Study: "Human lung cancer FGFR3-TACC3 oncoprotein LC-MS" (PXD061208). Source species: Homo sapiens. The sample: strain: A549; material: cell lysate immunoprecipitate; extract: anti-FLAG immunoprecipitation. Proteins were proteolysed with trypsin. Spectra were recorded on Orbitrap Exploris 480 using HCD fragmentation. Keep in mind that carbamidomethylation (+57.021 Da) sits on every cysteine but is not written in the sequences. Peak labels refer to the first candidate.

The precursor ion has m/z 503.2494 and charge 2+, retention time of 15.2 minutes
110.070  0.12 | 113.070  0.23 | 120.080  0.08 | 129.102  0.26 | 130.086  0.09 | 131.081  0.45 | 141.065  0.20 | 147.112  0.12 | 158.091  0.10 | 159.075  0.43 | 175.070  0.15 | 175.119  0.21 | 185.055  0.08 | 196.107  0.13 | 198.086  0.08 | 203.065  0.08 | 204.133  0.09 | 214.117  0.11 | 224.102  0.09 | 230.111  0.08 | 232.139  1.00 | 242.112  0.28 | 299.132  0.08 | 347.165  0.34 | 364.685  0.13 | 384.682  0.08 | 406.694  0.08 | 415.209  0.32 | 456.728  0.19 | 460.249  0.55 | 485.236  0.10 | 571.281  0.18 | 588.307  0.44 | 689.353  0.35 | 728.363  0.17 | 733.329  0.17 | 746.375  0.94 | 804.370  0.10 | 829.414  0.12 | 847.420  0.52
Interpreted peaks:
y2: 232.139
y7: 746.375
y4: 460.249
y8: 847.420
a2: 131.081
y5: 588.307
b2: 159.075
y6: 689.353
y3: 347.165
y8-H2O^2: 415.209
b3-H2O: 242.112
y1: 175.119
b2-H2O: 141.065
y5-NH3: 571.281
y7-H2O: 728.363
y7-H2O^2: 364.685
y8-H2O: 829.414
y1-NH3: 158.091
internal TQ: 230.111
b4-H2O: 299.132
Putative peptide: GTTGTQLN[Deamidated]GR
Match confidence: 99%
Mods: deamidation on N8
Elemental formula: C39H68N14O17
Share of listed intensity explained: 74%
Bonds covered: 8 of 9
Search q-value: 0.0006
Protein match: Protein LSM14 homolog B (LSM14B, Q9BX40)
Protein's organism: Homo sapiens
Measured neutral mass: 1004.484 Da
Order taken from the database: G1-T2